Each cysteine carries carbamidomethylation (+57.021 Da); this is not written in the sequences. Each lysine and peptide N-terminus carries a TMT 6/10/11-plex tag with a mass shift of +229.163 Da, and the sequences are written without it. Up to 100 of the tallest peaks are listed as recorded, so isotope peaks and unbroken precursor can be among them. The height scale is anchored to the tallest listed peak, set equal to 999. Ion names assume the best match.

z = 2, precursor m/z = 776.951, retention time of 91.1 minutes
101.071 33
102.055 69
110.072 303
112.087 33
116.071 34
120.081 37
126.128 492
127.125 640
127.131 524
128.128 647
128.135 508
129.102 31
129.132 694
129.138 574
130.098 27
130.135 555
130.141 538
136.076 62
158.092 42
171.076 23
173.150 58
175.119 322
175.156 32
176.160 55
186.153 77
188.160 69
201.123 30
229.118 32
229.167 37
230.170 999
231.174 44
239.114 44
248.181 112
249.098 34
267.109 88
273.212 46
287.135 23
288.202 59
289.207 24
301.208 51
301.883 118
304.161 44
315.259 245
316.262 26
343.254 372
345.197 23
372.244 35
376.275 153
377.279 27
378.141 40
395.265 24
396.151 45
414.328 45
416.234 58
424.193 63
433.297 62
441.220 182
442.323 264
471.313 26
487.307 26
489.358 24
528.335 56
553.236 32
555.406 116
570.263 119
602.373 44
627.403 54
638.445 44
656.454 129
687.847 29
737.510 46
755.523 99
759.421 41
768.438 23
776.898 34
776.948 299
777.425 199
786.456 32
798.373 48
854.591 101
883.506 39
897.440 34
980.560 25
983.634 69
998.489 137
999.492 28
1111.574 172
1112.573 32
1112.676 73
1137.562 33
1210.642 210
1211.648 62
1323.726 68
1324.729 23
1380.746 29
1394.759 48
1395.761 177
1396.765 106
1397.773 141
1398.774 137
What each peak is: 102.055 immonium E, 110.072 immonium H, 112.087 immonium R-NH3, 126.128 tag reporter, 127.125 tag reporter, 127.131 tag reporter, 128.128 tag reporter, 128.135 tag reporter, 129.132 tag reporter, 129.138 tag reporter, 130.135 tag reporter, 130.141 tag reporter, 158.092 y1-NH3, 175.119 y1, 201.123 int(TV), 229.118 int(VE), 230.170 whole tag, 231.174 whole tag M+1, 239.114 int(EH-CO), 249.098 int(EH-H2O), 267.109 int(EH), 287.135 y2-NH3, 304.161 y2, 315.259 a1, 316.262 a1 M+1, 343.254 b1, 378.141 int(EEH-H2O), 396.151 int(EEH), 414.328 a2, 424.193 y3-NH3, 441.220 y3, 442.323 b2, 553.236 y4-NH3, 555.406 b3, 570.263 y4, 638.445 b4-H2O, 656.454 b4, 737.510 b5-H2O, 755.523 b5, 768.438 p-NH3(2+), 776.948 p(2+), 798.373 y6, 854.591 b6, 897.440 y7, 983.634 b7, 998.489 y8, 999.492 y8 M+1, 1111.574 y9, 1112.573 y9 M+1, 1112.676 b8, 1210.642 y10, 1211.648 y10 M+1
Likeliest peptide: IVITVVEEHER (confident, 99%)
PTMs: only the fixed ones
Molecular formula: C66[13C]4H118N17[15N]O21
Backbone bonds with an ion: 10 of 10
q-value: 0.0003
Precursor neutral mass: 1551.887 Da

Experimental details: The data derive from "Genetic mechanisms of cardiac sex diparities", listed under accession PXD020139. Organism of origin: Mus musculus. Conditions of this sample: material: heart; mixed conditions: sexes and strains or genotypes in one TMT set; fraction: 3. Digestion: trypsin. Mass spectrometer Q Exactive HF, fragmentation HCD.